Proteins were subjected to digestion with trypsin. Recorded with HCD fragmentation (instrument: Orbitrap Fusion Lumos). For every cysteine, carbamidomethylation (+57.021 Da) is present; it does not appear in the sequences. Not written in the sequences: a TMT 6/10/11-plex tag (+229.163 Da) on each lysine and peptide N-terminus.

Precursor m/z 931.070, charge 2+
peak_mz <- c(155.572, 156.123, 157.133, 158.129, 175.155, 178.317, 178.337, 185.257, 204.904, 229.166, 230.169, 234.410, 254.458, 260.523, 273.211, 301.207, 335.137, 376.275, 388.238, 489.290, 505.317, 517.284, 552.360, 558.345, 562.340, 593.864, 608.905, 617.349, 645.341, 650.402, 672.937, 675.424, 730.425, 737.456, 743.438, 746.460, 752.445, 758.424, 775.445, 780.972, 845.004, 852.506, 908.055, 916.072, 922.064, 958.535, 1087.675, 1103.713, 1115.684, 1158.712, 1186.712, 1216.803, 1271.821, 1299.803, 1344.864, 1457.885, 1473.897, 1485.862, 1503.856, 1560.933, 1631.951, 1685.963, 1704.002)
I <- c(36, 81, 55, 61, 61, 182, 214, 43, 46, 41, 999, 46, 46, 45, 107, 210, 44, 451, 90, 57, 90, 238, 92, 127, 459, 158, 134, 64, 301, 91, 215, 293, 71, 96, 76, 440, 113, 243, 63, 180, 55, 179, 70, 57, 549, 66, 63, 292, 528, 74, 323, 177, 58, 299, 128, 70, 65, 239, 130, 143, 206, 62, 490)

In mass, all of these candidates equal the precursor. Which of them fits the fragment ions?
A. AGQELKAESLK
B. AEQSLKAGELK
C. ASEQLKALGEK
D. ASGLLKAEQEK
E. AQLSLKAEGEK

C. Matched b and y ions by option: 6 for A, 18 for B, 28 for C, 11 for D and 10 for E.

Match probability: 99%
Peak labels: [(230.169, "cleaved tag"), (273.211, "a(1)"), (301.207, "b(1)"), (376.275, "y(1)"), (388.238, "b(2)"), (489.290, "a(3)"), (505.317, "y(2)"), (517.284, "b(3)"), (552.360, "y(6)^2+"), (558.345, "b(6)^2+"), (562.340, "y(3)"), (593.864, "b(7)^2+"), (608.905, "y(7)^2+"), (617.349, "a(4)"), (645.341, "b(4)"), (650.402, "b(8)^2+"), (672.937, "y(8)^2+"), (675.424, "y(4)"), (730.425, "a(5)"), (737.456, "y(9)^2+"), (743.438, "b(10)^2+"), (746.460, "y(5)"), (758.424, "b(5)"), (780.972, "y(10)^2+"), (922.064, "p-H2O^2+"), (1103.713, "y(6)"), (1115.684, "b(6)"), (1186.712, "b(7)"), (1216.803, "y(7)"), (1299.803, "b(8)"), (1344.864, "y(8)"), (1473.897, "y(9)"), (1485.862, "b(10)"), (1560.933, "y(10)")]